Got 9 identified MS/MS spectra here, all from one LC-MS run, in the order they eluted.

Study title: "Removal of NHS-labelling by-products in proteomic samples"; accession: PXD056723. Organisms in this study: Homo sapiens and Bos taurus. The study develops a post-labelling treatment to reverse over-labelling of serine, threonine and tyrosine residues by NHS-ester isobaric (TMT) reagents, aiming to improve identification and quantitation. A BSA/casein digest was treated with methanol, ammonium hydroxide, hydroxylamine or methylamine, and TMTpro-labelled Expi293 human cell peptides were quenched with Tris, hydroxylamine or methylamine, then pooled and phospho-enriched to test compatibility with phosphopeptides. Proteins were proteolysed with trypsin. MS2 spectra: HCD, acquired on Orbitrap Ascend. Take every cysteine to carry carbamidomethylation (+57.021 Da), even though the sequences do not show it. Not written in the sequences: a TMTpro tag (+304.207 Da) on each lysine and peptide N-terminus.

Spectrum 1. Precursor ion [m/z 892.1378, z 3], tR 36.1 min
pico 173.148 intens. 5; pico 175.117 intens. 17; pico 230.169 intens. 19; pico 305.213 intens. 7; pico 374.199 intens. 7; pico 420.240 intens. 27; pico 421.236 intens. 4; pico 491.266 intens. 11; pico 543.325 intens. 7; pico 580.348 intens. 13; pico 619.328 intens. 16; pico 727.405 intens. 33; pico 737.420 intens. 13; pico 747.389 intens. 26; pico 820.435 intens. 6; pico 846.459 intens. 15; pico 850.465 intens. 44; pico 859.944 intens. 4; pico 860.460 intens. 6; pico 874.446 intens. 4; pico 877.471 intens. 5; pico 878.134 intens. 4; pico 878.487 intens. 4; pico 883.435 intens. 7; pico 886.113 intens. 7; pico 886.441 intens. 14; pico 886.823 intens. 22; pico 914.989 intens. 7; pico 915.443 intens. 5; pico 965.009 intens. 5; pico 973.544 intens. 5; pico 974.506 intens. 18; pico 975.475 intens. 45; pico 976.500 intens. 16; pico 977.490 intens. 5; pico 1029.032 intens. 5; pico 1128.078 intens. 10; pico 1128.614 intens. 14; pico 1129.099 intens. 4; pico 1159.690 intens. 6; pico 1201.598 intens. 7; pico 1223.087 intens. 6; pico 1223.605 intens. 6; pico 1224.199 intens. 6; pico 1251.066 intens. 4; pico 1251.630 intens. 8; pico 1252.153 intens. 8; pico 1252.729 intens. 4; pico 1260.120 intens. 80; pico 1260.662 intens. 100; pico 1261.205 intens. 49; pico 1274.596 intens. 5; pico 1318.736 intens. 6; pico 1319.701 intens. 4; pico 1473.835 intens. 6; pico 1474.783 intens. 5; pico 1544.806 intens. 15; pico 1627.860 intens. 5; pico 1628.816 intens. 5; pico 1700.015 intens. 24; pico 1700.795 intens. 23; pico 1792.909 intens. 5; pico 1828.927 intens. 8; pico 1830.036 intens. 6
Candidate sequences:
* DAQQVEPEGQEKPSPATVR: 99%
Elemental formula: C102[13C]14H190N28[15N]4O39; Monoisotopic mass: 2673.4219 Da; Backbone bonds with an ion: 11 of 18; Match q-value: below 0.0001; Observed mass: 2673.392 Da
What each peak is:
175.117,y1+
305.213,tag ion
420.240,b1+
491.266,b2+
543.325,y5+
580.348,y8++
619.328,b3+
727.405,y7+
737.420,y11++
747.389,b4+
846.459,b5+
850.465,y13++
914.989,y14++
974.506,b12++
1128.078,y18++
1159.690,y8+
1201.598,b8+
1473.835,y11+
1828.927,y14+

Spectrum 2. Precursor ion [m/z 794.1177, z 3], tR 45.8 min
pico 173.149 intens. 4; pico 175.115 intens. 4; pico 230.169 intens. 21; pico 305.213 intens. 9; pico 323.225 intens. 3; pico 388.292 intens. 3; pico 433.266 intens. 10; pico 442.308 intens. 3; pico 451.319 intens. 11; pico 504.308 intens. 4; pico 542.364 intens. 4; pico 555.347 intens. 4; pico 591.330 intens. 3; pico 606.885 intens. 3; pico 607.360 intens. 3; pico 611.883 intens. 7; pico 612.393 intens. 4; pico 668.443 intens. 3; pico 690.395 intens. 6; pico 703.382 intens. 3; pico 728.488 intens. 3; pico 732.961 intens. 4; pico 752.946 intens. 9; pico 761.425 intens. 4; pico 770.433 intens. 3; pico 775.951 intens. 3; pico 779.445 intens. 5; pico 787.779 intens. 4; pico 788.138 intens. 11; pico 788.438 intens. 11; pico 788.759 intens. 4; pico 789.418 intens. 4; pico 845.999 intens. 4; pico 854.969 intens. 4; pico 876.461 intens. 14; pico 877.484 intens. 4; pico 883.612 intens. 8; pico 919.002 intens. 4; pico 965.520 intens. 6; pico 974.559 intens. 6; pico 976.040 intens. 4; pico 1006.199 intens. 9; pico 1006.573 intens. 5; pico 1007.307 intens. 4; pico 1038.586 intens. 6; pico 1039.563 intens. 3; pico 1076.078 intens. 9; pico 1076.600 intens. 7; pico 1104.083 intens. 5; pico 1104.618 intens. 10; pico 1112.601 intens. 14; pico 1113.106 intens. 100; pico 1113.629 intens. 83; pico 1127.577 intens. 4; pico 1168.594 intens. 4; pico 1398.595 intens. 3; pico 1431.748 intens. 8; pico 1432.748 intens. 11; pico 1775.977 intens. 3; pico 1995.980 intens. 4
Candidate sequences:
* QASVADYEETVKK: 99%
Elemental formula: C87[13C]21H177N19[15N]6O33; Monoisotopic mass: 2379.3467 Da; Backbone bonds with an ion: 9 of 12; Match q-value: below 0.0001; Protein's organism: Homo sapiens; Observed mass: 2379.331 Da
What each peak is:
305.213,tag ion
433.266,b1+
442.308,y2++
451.319,y1+
504.308,b2+
542.364,y4++
591.330,b3+
606.885,y5++
690.395,b4+
752.946,y7++
788.438,p-NH3+++
876.461,b6+
883.612,y2+
965.520,b12++
974.559,y12++
1168.594,b8+

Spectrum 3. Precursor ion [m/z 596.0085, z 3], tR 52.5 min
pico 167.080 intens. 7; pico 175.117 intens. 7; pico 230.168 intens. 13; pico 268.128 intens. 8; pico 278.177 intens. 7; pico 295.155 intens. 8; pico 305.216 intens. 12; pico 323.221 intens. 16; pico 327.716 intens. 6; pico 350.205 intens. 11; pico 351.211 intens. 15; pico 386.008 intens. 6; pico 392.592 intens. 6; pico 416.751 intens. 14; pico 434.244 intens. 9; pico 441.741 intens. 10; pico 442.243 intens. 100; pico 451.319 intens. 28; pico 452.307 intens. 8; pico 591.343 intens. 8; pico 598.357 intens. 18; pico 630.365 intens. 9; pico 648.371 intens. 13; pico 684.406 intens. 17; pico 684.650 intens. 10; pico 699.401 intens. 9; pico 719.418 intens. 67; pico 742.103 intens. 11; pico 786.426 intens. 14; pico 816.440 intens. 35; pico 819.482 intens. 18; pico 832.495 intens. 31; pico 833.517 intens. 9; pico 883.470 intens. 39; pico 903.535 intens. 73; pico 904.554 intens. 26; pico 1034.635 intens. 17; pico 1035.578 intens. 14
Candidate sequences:
* EITALAPSTM[+15.9949]K: 99%
Elemental formula: C66[13C]14H138N14[15N]4O24S; Monoisotopic mass: 1785.0203 Da; Backbone bonds with an ion: 9 of 10; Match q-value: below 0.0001; Observed mass: 1785.004 Da
What each peak is:
350.205,y3++
434.244,b1+
442.243,y5++
451.319,y1+
598.357,y2+
630.365,b3-H2O+
648.371,b3+
699.401,y3+
719.418,b4+
786.426,y4+
819.482,y5-CH4SO+
832.495,b5+
883.470,y5+
903.535,b6+

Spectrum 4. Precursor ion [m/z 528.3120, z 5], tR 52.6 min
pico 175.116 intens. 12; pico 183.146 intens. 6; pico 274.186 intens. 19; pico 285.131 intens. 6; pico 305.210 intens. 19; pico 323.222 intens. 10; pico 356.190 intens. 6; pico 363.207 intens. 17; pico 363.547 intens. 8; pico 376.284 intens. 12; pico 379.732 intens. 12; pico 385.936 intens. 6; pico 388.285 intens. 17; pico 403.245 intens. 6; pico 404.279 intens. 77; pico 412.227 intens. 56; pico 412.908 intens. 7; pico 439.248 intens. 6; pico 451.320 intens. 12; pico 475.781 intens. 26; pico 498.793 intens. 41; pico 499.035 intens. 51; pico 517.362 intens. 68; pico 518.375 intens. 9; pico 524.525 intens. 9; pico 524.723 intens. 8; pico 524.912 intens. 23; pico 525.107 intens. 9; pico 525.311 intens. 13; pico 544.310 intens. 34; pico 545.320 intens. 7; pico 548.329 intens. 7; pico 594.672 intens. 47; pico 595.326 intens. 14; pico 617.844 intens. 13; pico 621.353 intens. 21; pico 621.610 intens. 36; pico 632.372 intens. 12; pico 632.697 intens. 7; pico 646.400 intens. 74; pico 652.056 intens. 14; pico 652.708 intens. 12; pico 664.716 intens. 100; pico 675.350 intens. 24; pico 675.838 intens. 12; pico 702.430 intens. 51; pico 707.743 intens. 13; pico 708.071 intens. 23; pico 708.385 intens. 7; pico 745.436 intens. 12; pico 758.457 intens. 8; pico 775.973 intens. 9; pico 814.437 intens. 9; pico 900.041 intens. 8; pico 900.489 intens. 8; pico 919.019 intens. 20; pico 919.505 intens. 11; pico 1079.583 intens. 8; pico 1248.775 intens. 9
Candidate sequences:
* VIEPLKDFHKDEVR: 99%
Elemental formula: C102[13C]21H200N24[15N]6O32; Monoisotopic mass: 2636.5472 Da; Backbone bonds with an ion: 11 of 13; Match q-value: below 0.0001; Observed mass: 2636.524 Da
What each peak is:
175.116,y1+
274.186,y2+
285.131,int FH
305.210,tag ion
363.207,y6+++
376.284,a1+
404.279,b1+
412.227,y7+++
475.781,y5++
517.362,b2+
524.723,p-H2O^5
524.912,p-NH3^5
544.310,y6++
548.329,int KD
594.672,y9+++
617.844,y7++
632.372,y10+++
646.400,b3+
664.716,y11+++
675.350,y8++
702.430,b7++
707.743,y12+++
745.436,y13+++
775.973,b8++

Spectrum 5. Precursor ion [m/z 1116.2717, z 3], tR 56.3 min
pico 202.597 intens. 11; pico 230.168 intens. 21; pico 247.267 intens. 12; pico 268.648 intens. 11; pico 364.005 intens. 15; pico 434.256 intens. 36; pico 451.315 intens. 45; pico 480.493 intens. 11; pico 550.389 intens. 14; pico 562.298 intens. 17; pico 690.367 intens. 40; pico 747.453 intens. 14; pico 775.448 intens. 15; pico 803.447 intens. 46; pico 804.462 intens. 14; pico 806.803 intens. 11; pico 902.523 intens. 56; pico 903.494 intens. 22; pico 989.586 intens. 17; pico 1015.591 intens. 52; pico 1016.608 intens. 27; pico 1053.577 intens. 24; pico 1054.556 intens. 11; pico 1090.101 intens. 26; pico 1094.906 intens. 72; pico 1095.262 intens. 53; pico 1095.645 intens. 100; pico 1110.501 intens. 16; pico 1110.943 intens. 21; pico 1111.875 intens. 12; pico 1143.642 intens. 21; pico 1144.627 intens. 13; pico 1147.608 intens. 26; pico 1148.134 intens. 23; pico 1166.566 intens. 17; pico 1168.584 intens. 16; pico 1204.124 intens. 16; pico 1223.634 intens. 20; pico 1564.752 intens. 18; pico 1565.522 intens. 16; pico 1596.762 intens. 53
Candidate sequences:
* EQQIVIQSSGGLSKDDIENM[+15.9949]VK: 90%
Elemental formula: C125[13C]21H247N31[15N]6O48S; Monoisotopic mass: 3345.8272 Da; Backbone bonds with an ion: 11 of 21; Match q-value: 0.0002; Observed mass: 3345.793 Da
What each peak is:
434.256,b1+
451.315,y1+
550.389,y2+
562.298,b2+
690.367,b3+
803.447,b4+
902.523,b5+
989.586,y6-CH4SO+
1015.591,b6+
1053.577,y6+
1090.101,b15++
1143.642,b7+
1147.608,b16++
1168.584,y7+

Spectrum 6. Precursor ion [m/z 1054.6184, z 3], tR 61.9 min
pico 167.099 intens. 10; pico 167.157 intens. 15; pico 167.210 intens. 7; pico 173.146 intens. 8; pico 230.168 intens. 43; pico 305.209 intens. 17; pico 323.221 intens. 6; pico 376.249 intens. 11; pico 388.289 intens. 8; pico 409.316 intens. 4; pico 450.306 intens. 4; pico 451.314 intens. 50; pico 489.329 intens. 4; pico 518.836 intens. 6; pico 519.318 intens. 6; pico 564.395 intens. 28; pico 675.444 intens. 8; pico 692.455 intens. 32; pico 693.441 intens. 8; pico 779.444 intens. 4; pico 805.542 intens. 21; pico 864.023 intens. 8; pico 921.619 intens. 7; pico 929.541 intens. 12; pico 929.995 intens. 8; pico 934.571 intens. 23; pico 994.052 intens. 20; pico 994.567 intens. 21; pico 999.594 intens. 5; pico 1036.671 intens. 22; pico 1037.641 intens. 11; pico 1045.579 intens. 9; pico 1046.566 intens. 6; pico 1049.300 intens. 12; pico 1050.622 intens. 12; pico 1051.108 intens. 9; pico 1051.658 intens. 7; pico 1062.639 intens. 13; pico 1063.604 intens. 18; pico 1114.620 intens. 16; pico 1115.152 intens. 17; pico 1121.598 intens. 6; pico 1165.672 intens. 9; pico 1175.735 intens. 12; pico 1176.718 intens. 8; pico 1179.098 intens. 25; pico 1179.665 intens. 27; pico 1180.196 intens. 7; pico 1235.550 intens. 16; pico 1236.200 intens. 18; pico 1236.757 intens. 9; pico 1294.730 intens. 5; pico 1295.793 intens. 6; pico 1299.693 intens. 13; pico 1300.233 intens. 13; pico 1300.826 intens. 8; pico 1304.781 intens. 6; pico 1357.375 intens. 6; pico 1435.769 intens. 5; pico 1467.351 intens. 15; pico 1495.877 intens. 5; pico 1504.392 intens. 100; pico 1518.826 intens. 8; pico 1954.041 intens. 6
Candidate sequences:
* ALKDEEKMELQEIQLK: 99%
Elemental formula: C116[13C]28H245N25[15N]8O41S; Monoisotopic mass: 3160.8524 Da; Backbone bonds with an ion: 14 of 15; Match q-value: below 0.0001; Observed mass: 3160.833 Da
What each peak is:
305.209,tag ion
376.249,b1+
451.314,y1+
489.329,b2+
518.836,b4++
564.395,y2+
675.444,y3-NH3+
692.455,y3+
805.542,y4+
864.023,b7++
921.619,b3+
929.541,b8++
934.571,y5+
994.052,b9++
1036.671,b4+
1050.622,b10++
1062.639,y6+
1063.604,y12++
1114.620,b11++
1175.735,y7+
1294.730,b6+
1304.781,y8+

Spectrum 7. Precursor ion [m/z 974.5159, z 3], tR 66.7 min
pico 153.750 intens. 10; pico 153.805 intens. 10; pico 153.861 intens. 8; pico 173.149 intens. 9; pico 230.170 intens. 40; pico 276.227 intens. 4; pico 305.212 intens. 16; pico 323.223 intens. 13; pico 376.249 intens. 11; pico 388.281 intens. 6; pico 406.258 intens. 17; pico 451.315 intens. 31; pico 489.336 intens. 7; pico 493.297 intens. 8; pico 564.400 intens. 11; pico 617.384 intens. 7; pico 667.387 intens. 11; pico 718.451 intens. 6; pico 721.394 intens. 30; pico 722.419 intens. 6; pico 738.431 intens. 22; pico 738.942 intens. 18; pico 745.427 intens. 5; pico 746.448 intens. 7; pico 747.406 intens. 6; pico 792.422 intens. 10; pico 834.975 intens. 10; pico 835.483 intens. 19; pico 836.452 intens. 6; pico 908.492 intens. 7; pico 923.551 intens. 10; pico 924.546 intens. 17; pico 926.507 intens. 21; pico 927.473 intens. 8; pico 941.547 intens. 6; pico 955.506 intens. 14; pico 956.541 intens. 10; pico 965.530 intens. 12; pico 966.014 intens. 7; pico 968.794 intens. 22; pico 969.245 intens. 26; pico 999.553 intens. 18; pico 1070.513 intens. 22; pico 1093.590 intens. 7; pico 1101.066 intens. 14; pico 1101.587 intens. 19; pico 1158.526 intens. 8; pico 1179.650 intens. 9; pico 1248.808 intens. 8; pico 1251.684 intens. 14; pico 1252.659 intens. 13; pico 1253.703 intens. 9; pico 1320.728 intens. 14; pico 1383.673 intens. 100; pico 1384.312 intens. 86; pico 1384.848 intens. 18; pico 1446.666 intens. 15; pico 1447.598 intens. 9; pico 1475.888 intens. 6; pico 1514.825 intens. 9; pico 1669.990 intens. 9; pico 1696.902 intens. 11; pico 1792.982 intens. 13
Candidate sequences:
* TSIDAYDNFDNISLAQRLEK: 90%
Elemental formula: C116[13C]14H207N29[15N]4O42; Monoisotopic mass: 2920.5427 Da; Backbone bonds with an ion: 8 of 19; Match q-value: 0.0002; Observed mass: 2920.526 Da
What each peak is:
305.212,tag ion
406.258,b1+
451.315,y1+
493.297,b2+
721.394,b4+
738.431,y10++
792.422,b5+
926.507,y13++
955.506,b6+
1070.513,b7+
1101.066,y16++
1446.666,b10+
1475.888,y10+

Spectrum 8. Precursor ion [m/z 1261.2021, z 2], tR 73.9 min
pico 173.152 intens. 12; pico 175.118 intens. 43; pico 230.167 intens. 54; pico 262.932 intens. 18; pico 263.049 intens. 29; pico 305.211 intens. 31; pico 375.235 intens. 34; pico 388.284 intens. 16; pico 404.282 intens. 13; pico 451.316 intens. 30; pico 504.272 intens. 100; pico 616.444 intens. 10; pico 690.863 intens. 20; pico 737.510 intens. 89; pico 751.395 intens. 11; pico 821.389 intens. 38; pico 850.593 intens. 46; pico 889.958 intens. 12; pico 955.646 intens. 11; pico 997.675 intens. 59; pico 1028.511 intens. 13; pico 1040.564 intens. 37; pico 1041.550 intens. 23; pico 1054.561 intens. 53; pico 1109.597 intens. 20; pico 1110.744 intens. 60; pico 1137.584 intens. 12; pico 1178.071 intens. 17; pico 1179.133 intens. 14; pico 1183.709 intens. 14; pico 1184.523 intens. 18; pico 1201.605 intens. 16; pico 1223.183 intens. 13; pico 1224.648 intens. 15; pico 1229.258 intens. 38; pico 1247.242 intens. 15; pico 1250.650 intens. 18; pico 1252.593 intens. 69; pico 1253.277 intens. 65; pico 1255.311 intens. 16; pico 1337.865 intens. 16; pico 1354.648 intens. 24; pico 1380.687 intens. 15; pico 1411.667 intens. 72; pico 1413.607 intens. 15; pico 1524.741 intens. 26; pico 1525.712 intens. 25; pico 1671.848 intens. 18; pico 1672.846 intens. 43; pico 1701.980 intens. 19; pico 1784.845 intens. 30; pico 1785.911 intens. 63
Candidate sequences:
* KLFIGGLSFETTDESLR: 99%
Elemental formula: C102[13C]14H187N23[15N]4O34; Monoisotopic mass: 2520.4085 Da; Backbone bonds with an ion: 10 of 16; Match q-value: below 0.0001; Observed mass: 2520.390 Da
What each peak is:
175.118,y1+
305.211,tag ion
375.235,y3+
504.272,y4+
737.510,b1+
821.389,y7+
850.593,b2+
997.675,b3+
1110.744,b4+
1184.523,y10+
1337.865,b7+
1354.648,y12+
1411.667,y13+
1524.741,y14+
1671.848,y15+

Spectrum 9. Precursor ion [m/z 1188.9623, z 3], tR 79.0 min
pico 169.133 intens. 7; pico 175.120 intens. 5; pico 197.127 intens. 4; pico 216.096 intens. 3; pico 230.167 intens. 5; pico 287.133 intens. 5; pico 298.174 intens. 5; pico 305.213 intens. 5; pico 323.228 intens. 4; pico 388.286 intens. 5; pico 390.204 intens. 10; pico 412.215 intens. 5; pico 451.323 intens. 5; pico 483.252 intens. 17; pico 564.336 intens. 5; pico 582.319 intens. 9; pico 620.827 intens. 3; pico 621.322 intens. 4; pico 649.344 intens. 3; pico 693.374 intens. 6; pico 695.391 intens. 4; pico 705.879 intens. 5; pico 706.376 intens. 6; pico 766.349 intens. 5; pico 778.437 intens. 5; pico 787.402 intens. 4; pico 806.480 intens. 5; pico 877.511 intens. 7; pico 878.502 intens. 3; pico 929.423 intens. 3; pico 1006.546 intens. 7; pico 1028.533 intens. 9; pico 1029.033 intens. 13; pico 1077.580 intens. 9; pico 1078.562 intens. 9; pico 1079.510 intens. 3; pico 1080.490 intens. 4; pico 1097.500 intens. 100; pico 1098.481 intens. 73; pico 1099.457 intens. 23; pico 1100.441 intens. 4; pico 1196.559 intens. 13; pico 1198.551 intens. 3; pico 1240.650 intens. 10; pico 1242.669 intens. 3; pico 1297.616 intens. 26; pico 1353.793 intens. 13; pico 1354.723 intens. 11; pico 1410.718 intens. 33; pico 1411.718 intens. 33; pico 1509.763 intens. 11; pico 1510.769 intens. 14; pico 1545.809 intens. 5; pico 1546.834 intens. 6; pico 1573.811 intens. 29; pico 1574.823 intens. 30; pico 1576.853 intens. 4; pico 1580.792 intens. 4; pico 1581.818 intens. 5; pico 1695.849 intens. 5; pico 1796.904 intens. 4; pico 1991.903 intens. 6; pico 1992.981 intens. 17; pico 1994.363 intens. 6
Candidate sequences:
* EIAEAYLGKTVTNAVVTVPAYFNDSQR: 90%
Elemental formula: C148[13C]14H256N36[15N]4O49; Monoisotopic mass: 3563.9121 Da; Backbone bonds with an ion: 7 of 26; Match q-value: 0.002; Observed mass: 3563.865 Da
What each peak is:
175.120,y1+
287.133,int TNA
298.174,int TVP
305.213,tag ion
390.204,y3+
766.349,y6+
929.423,y7+
1079.510,y9-H2O+
1080.490,y9-NH3+
1097.500,y9+
1196.559,y10+
1297.616,y11+